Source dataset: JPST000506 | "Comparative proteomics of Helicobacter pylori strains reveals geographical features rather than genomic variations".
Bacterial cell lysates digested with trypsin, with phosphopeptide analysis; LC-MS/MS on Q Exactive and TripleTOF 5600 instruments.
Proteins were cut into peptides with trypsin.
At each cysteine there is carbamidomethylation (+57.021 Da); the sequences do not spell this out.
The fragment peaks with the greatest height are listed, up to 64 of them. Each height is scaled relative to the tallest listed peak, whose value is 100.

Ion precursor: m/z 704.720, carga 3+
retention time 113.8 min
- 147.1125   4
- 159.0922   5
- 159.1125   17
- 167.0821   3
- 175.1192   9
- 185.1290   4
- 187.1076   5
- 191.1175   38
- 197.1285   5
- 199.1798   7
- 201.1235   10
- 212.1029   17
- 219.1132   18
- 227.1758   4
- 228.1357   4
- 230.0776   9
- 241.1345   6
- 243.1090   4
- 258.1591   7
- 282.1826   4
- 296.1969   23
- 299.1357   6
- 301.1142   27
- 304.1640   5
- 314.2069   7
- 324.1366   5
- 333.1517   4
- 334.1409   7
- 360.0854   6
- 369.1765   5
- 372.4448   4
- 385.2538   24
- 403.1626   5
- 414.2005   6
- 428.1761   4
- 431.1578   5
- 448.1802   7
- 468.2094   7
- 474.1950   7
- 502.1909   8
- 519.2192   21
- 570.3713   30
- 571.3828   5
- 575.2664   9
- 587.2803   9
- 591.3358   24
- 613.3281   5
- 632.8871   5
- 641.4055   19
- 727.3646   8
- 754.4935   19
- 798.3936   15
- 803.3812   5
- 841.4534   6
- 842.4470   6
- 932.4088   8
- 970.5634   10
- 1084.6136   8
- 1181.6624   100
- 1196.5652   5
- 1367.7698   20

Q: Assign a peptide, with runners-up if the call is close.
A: AFDNALLSVPNSELAGKPIR (confidence 99%)

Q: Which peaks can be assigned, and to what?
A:
| m/z | ion |
|---|---|
| 159.11 | internal-SV-CO |
| 175.12 | y1 |
| 185.13 | internal-AL |
| 187.11 | internal-SV |
| 191.12 | a2 |
| 197.13 | internal-VP |
| 199.18 | internal-LL-CO |
| 201.12 | internal-LS |
| 212.10 | internal-PN |
| 219.11 | b2 |
| 227.18 | internal-LL |
| 230.08 | internal-DN |
| 296.20 | internal-LLS-H2O |
| 299.14 | internal-PNS |
| 301.11 | internal-DNA |
| 314.21 | internal-LLS |
| 334.14 | b3 |
| 385.25 | y3 |
| 414.20 | internal-DNAL |
| 428.18 | internal-PNSE |
| 431.16 | b4-NH3 |
| 448.18 | b4 |
| 502.19 | b5-NH3 |
| 519.22 | b5 |
| 570.37 | y5 |
| 591.34 | y11(2+) |
| 641.41 | y6 |
| 727.36 | b7-H2O |
| 754.49 | y7 |
| 970.56 | y9 |
| 1084.61 | y10 |
| 1181.66 | y11 |
| 1367.77 | y13 |

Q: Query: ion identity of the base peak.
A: m/z 1181.6624 is labelled y11, which refers to the last 11 residues (PNSELAGKPIR), charge 1+.